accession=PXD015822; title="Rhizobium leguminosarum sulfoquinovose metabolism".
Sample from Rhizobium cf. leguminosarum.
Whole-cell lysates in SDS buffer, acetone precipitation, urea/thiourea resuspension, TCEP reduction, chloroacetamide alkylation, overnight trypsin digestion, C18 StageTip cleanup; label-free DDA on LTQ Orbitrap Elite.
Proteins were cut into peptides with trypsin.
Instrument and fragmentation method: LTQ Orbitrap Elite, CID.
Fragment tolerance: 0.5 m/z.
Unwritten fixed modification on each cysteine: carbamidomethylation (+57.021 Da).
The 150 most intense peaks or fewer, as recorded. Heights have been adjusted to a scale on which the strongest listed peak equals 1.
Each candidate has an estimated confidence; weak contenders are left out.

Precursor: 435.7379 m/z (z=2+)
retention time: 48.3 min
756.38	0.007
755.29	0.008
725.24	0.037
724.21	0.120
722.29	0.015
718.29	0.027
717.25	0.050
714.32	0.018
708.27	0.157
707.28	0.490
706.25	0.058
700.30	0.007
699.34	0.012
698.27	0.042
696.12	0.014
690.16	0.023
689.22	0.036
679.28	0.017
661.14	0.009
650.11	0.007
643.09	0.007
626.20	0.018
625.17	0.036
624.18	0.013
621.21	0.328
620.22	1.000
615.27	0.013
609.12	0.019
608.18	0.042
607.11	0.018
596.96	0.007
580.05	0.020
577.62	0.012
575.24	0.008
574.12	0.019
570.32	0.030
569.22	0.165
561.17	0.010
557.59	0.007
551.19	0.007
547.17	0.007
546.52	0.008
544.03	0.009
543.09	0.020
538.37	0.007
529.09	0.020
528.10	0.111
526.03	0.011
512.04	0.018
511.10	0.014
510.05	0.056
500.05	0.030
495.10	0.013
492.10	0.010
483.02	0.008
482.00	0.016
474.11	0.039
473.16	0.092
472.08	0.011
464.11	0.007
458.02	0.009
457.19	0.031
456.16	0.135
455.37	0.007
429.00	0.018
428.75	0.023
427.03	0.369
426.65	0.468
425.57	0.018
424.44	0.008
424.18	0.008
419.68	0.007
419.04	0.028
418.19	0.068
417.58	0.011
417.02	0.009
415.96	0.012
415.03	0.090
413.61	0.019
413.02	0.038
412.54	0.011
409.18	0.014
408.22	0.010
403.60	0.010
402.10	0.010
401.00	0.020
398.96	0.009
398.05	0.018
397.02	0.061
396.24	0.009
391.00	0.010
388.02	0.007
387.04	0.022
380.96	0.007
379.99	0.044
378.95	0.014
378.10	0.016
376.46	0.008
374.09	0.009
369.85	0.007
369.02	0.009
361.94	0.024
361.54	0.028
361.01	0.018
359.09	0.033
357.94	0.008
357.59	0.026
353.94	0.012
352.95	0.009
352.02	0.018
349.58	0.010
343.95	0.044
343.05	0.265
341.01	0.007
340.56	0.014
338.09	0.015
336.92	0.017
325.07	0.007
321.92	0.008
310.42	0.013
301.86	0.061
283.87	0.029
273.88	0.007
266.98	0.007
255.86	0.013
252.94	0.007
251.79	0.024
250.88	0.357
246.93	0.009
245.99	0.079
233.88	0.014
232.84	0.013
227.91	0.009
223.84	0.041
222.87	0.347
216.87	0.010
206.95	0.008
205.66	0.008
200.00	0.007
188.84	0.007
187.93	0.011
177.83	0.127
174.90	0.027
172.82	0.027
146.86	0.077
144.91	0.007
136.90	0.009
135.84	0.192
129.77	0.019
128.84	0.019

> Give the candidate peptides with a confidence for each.
YSFNLVK
Match confidence: confident, 99%

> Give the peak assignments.
245.99 y2, 359.09 y3, 473.16 y4, 620.22 y5, 707.28 y6, 250.88 b2, 625.17 b5, 724.21 b6, 456.16 y4-NH3, 689.22 y6-H2O, 379.99 b3-H2O, 608.18 b5-NH3, 706.25 b6-H2O, 222.87 a2, 426.65 parent-H2O^2, 380.96 b3-H2O iso1, 457.19 y4-NH3 iso1, 474.11 y4 iso1, 609.12 b5-NH3 iso1, 621.21 y5 iso1, 626.20 b5 iso1, 708.27 y6 iso1, 725.24 b6 iso1